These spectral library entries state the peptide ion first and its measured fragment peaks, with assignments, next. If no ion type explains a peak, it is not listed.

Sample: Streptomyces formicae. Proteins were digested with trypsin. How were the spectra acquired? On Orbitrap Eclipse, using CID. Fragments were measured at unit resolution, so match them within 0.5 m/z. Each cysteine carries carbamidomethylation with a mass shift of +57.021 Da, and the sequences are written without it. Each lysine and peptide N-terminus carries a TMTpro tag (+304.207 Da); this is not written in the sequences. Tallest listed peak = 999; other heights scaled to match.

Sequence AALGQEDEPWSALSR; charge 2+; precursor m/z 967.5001
(376.21,343) b1
(447.24,694) b2
(560.34,423) b3
(617.40,164) b4
(816.47,713) y7
(874.58,211) b6
(945.50,999) y8
(989.57,863) b7
(1060.41,160) y9
(1118.58,806) b8
(1374.60,390) y12
(1488.72,681) b11
(1489.65,133) b11+i
(1558.69,138) y14
(1559.72,687) b12
(1560.71,232) b12+i
P(correct): 99%